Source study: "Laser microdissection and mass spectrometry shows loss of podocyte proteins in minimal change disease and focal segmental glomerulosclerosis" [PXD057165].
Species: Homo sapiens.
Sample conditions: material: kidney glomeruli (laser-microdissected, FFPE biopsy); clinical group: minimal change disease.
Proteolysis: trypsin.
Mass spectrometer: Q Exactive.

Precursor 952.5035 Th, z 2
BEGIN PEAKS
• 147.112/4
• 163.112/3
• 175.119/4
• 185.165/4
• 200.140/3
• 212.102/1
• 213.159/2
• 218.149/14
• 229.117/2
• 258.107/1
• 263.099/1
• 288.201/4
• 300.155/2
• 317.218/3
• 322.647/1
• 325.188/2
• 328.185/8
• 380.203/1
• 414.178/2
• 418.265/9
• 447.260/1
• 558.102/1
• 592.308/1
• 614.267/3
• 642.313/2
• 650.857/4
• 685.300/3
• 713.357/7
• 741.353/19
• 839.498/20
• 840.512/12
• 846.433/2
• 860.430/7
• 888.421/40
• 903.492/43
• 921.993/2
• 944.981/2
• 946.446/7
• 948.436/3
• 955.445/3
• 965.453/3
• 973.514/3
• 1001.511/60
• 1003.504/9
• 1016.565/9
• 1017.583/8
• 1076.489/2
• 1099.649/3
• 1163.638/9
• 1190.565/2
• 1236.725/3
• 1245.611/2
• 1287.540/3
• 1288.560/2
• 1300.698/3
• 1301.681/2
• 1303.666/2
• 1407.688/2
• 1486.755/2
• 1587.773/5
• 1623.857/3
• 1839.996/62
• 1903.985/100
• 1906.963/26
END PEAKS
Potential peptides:
* VLDFEHFLPM(ox)LQTVAK [firm]
Modified residues: oxidation on M10
Molecular formula: C89H138N20O24S
Matched intensity: 67%
Cleavages seen: 11 of 15
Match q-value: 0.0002
Protein's organism: Homo sapiens
Residues the ladder does not order: V1-L2, F4-E5, P9-M10, L11-Q12
Peak assignments: 147.112: y1, 218.149: y2, 317.218: y3, 418.265: y4, 903.492: y8, 1016.565: y9, 1163.638: y10, 1300.698: y11, 650.857: y11++, 846.433: y14++, 213.159: b2, 328.185: b3, 741.353: b6, 888.421: b7, 1001.511: b8, 1245.611: b10, 1486.755: b12, 1587.773: b13, 200.140: y2-H2O, 839.498: y8-CH4SO, 1099.649: y10-CH4SO, 185.165: a2, 713.357: a6, 860.430: a7, 973.514: a8, 1903.985: precursor, 229.117: LD internal, 414.178: FEH internal